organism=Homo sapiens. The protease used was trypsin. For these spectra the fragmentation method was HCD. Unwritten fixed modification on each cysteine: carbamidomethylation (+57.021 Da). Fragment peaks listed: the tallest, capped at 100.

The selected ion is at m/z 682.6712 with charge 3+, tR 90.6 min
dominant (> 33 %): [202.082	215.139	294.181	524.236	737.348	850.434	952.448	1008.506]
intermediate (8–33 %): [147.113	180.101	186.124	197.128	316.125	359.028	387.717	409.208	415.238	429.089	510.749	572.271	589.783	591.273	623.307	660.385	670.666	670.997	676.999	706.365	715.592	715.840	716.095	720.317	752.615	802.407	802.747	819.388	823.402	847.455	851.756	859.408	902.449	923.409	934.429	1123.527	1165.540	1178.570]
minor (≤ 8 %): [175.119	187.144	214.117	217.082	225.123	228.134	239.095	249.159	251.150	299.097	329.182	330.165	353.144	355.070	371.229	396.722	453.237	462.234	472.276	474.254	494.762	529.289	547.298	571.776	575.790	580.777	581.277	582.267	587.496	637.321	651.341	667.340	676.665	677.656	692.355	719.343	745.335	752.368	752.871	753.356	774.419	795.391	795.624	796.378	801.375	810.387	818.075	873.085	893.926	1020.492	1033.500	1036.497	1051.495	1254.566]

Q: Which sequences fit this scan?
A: EIGKHINMDGTINVDDFK
Reliability: very high, 99%

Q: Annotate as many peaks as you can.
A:
* 147.113 = y1
* 186.124 = int. GK
* 214.117 = int. NV
* 215.139 = a2
* 225.123 = b2-H2O
* 228.134 = int. IN
* 251.150 = int. HI
* 294.181 = y2
* 387.717 = b7-H2O++
* 396.722 = b7++
* 409.208 = y3
* 453.237 = b8-H2O++
* 510.749 = b9-H2O++
* 524.236 = y4
* 547.298 = b5-H2O
* 589.783 = b11-H2O++
* 623.307 = y5
* 660.385 = b6-H2O
* 676.665 = p-H2O+++
* 676.999 = p-NH3+++
* 719.343 = y6-H2O
* 720.317 = y6-NH3
* 737.348 = y6
* 774.419 = b7-H2O
* 801.375 = y14-NH3++
* 850.434 = y7
* 893.926 = y16-NH3++
* 902.449 = y16++
* 1008.506 = y9
* 1020.492 = b9-H2O
* 1123.527 = y10
* 1178.570 = b11-H2O
* 1254.566 = y11
Probable co-eluting peptide: ISQIQQLNQM(+15.99)PLYPTEK, 3+, precursor 683.03. Ions: b3 329.182, y4 474.254, y5 637.321, y7 847.455